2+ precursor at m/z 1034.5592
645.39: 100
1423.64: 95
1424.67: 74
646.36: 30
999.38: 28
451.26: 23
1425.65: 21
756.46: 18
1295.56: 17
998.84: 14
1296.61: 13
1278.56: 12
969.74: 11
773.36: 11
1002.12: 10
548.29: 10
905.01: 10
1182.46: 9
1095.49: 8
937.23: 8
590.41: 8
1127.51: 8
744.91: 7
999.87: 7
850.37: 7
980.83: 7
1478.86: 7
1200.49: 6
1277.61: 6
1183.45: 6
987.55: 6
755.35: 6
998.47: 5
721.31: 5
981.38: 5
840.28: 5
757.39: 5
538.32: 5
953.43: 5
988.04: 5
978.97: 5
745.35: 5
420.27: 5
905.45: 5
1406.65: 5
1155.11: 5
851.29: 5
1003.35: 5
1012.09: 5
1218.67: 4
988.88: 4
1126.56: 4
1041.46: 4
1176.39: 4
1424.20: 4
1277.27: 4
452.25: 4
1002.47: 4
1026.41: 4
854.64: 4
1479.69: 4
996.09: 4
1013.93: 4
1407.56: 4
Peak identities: y1 = 451.26 | y2 = 548.29 | y3 = 645.39 | y4 = 773.36 | y8 = 1218.67 | y10 = 1478.86 | b1 = 420.27 | b3 = 590.41 | b4 = 721.31 | b5 = 850.37 | b6 = 981.38 | b7 = 1095.49 | b8 = 1182.46 | b9 = 1295.56 | b10 = 1423.64 | y4-18 = 755.35 | y4-17 = 756.46 | b9-18 = 1277.61 | b9-17 = 1278.56 | b10-17 = 1406.65 | a6 = 953.43 | y1 isotope = 452.25 | y3 isotope = 646.36 | y4-17 isotope = 757.39 | b5 isotope = 851.29 | b8 isotope = 1183.45 | b9 isotope = 1296.61 | b10-17 isotope = 1407.56 | y10 isotope = 1479.69
Peptide call: [TMTpro]-DAVMEMNSIQPPK[TMTpro]
Match confidence: 0.99
Molecular formula: C77[13C]14H152N18[15N]4O27S2
Theoretical neutral mass: 2067.0990 Da
Precursor error: +2.4 ppm
Explained intensity: 58%
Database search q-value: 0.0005
Neutral mass: 2067.104 Da
Order taken from the database: A2-V3

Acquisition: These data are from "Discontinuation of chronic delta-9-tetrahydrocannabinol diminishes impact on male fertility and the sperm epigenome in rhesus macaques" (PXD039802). Sample species: Macaca mulatta. Recorded for this sample: run type: fraction series; material: seminal fluid; mixed conditions: pre-THC, moderate THC, heavy THC and post-discontinuation samples plus pooled reference. Proteins were digested with trypsin. Source instrument: Orbitrap Fusion. The fragment scans are low resolution (about ±0.5 m/z).